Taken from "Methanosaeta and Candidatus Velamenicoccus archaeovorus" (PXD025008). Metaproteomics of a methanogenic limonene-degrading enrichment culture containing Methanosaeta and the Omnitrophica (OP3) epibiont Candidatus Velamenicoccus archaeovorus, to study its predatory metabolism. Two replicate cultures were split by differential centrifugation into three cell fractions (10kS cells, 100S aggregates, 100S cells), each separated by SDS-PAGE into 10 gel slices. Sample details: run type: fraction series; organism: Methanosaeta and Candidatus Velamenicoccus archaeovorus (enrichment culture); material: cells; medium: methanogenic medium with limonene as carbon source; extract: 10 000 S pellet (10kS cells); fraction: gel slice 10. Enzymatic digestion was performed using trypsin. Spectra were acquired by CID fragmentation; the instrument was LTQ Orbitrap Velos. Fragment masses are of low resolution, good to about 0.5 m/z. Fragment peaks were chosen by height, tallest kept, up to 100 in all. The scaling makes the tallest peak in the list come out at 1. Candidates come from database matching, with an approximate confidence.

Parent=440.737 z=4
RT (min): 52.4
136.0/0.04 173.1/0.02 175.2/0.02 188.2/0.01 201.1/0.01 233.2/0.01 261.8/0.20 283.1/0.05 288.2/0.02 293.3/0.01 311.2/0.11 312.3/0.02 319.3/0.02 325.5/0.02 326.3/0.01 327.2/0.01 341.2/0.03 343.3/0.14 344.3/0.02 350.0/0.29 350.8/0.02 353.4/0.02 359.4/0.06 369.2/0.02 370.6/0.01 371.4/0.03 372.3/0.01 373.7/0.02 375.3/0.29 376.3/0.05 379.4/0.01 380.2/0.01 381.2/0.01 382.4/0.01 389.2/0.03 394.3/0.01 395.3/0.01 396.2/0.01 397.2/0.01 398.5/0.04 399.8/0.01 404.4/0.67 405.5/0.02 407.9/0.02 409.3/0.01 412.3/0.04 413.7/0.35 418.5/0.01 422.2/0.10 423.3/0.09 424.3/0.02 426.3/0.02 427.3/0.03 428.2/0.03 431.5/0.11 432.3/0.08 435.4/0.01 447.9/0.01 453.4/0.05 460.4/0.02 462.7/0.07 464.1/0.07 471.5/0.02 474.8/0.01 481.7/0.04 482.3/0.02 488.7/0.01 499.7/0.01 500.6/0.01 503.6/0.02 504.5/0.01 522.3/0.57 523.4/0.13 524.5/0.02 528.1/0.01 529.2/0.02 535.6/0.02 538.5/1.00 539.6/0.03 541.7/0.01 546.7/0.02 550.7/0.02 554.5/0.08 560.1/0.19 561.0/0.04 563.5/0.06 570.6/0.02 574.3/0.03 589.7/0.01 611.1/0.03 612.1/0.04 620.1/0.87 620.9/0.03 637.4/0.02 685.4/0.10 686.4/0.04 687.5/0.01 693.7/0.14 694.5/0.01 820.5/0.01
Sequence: VGVDKKDGYLYFLDK
Confidence in the match: 0.98
Not ruled out: none
Modified residues: none | Calculated monoisotopic mass: 1758.9192 Da | Intensity explained: 52%
Ions assigned: y3 375.3, y4 522.3, y5 685.4, y14(3+) 554.5, b4 371.4, b10(2+) 538.5, b11(2+) 620.1, b11(3+) 413.7, b12(2+) 693.7, y5(2+) or a4 343.3, Y immonium 136.0, b4 isotope 372.3, y3 isotope 376.3, y4 isotope 523.4, y5 isotope 686.4